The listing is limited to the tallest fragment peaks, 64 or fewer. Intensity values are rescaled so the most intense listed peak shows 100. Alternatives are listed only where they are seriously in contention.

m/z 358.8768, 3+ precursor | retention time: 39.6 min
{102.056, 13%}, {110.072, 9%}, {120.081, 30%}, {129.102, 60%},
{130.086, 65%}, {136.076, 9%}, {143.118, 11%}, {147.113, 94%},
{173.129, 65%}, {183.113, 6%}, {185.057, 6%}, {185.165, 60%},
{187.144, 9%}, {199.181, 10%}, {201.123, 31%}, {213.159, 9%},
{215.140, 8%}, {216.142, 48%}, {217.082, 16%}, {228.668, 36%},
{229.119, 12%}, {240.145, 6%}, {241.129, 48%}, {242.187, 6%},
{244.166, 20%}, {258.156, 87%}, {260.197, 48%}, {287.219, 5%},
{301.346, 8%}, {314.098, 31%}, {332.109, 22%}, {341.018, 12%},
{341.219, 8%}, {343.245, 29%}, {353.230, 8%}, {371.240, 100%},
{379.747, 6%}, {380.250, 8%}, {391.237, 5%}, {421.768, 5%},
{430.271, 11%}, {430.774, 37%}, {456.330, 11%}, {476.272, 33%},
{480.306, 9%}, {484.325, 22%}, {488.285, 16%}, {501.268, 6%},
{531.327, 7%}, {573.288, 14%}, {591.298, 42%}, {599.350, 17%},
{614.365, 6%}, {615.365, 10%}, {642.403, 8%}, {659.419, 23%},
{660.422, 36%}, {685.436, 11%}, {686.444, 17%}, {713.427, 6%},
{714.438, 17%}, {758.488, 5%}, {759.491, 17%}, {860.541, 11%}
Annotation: 147.113 = y1 +K, 260.197 = y2 +I, 476.272 = y4 +SE, 591.298 = y5 +D, 258.156 = b2 +TR, 371.240 = b3 +L, 484.325 = b4 +L, 599.350 = b5 +D, 129.102 = y1-H2O, 130.086 = y1-NH3, 242.187 = y2-H2O, 573.288 = y5-H2O, 240.145 = b2-H2O, 241.129 = b2-NH3, 353.230 = b3-H2O, 343.245 = a3, 456.330 = a4, 201.123 = int. LD-CO, 217.082 = int. SE, 229.119 = int. LD, 314.098 = int. DSE-H2O, 332.109 = int. DSE, 102.056 = imm(E)
Leading candidate: TRLLDSEIK [99%]
Theoretical neutral mass: 1073.6081 Da
Backbone bonds with an ion: 6 of 8
Source protein: 26S proteasome regulatory subunit 6A (Psmc3, O88685)
Residues: 48-56
Species: Mus musculus
Residues the ladder does not order: T1-R2, S6-E7

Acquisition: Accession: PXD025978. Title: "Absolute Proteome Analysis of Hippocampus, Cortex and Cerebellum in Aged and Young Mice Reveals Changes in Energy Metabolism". The sample was prepared from Mus musculus. Conditions of this sample: strain: C57BL/10J; extract: SDS lysate, MED FASP LysC and trypsin digest. Protein digestion was performed with trypsin. Measured on Q Exactive HF (HCD).